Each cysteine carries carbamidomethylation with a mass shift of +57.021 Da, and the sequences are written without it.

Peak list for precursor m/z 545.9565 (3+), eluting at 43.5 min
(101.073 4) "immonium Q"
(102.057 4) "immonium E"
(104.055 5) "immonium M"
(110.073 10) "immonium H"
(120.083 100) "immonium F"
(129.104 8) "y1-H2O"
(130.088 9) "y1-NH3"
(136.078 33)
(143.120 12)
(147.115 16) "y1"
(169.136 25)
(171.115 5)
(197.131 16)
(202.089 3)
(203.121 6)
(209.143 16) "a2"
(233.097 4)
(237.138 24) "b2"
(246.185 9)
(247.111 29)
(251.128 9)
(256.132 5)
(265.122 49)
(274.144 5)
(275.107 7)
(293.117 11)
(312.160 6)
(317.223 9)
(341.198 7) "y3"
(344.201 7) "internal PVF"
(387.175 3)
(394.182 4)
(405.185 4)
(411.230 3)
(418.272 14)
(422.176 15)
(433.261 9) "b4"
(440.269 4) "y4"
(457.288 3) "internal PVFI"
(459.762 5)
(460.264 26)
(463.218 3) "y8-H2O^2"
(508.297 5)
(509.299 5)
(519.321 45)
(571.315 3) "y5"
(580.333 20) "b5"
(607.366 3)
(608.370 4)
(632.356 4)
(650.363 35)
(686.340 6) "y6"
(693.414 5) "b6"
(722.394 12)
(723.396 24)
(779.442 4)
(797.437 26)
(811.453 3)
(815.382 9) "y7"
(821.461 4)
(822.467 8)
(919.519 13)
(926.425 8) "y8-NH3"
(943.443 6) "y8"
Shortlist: {"HVPVFIQEDMVGHK": 0.99}
PTMs: none; Molecular formula: C74H114N20O20S; Explained intensity: 36%; Bonds covered: 10 of 13; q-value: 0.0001; Protein match: Small ribosomal subunit protein uS19 (rpsS, A0A1D2LH67); Organism: Brochothrix thermosphacta; Neutral mass: 1634.848 Da
Another precursor seems to contribute: AVPVDVVYAR (2+), giving 171.12 b2, 508.30 y4, 607.37 y5, 722.39 y6, 821.46 y7

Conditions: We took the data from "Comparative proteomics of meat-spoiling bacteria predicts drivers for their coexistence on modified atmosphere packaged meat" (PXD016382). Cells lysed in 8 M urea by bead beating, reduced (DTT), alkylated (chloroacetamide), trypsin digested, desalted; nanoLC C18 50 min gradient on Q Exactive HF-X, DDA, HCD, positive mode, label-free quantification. Sample details: material: bacterial cells; medium: meat simulation medium; time: exponential growth phase. The protease used was trypsin. Instrument: Q Exactive HF-X, HCD.